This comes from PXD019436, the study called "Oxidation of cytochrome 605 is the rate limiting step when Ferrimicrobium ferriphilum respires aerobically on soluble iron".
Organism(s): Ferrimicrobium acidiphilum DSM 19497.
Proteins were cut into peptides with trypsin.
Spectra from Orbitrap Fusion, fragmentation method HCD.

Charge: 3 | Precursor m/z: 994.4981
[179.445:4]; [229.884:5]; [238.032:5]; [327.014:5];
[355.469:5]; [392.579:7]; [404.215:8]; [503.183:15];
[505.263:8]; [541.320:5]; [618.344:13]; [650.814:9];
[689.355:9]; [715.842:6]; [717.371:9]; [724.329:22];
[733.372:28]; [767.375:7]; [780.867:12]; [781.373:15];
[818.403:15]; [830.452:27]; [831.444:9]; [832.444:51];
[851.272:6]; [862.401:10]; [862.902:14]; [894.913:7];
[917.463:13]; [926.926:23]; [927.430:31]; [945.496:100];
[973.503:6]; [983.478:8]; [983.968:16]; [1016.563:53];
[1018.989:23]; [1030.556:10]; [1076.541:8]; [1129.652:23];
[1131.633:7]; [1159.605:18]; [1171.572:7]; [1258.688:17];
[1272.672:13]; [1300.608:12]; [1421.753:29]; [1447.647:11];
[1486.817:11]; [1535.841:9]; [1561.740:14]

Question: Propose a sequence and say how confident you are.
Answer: RFEAGGVLDPEEM(ox)IYELAIVDLTDAAK
Match confidence: confident, 99%

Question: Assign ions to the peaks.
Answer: [(404.215, "y4"), (503.183, "int. PEEM(ox)"), (505.263, "y5"), (618.344, "y6"), (650.814, "b12^2+"), (717.371, "b7"), (724.329, "b13^2+"), (733.372, "y7"), (780.867, "b14^2+"), (781.373, "b14^2+ isotope"), (830.452, "b8"), (832.444, "y8"), (862.401, "b15^2+"), (862.902, "b15^2+ isotope"), (926.926, "b16^2+"), (927.430, "b16^2+ isotope"), (945.496, "b9"), (983.478, "b17^2+"), (1016.563, "y10"), (1018.989, "b18^2+"), (1076.541, "y19^2+"), (1129.652, "y11"), (1171.572, "b11"), (1258.688, "y12"), (1300.608, "b12"), (1421.753, "y13"), (1447.647, "b13")]

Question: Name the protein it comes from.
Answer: Transaldolase (tal, A0A0D8FYC5), residues 64 to 90.